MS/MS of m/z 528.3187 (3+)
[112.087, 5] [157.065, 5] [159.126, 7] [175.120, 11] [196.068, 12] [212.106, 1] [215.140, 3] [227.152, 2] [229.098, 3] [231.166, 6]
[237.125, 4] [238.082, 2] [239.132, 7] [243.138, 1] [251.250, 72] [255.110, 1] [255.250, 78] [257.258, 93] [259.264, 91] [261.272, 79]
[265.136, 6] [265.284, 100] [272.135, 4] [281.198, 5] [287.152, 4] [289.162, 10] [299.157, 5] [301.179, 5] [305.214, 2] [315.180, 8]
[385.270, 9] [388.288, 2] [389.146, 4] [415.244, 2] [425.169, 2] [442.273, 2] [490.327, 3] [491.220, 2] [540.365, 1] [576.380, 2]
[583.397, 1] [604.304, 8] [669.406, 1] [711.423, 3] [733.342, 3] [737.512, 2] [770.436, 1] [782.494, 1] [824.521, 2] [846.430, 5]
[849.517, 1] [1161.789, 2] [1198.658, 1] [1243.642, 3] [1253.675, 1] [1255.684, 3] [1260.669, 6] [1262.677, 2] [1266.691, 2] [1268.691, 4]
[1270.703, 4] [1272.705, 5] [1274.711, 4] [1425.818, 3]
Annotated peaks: 175.12 = y1 +R, 289.16 = y2 +N, 491.22 = y4 +SD, 604.30 = y5 +L, 733.34 = y6 +E, 846.43 = y7 +L, 737.51 = b1 +(tmtpro)-K(tmtpro), 490.33 = b3++ +LE, 272.14 = y2-NH3, 112.09 = immonium R-NH3, 305.21 = whole tag
Peptide candidates:
- (tmtpro)-K(tmtpro)LELSDNR (0.90)
PTMs: a TMTpro tag on the N-terminus and a TMTpro tag on K1
Molecular formula: C56[13C]14H121N15[15N]4O21
Calculated mass: 1581.9336 Da
Precursor mass error: +0.5 ppm
Backbone bonds with an ion: 6 of 7
Neutral mass: 1581.934 Da

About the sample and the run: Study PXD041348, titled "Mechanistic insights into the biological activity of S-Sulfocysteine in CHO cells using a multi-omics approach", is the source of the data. Organism(s): Cricetulus griseus. The sample: run type: fraction series; strain: CHO-K1 GS; material: cells; extract: tryptic peptides, high pH reversed-phase fraction; fraction: fraction 3. The peptides come from proteins digested with trypsin. MS instrument: timsTOF Pro.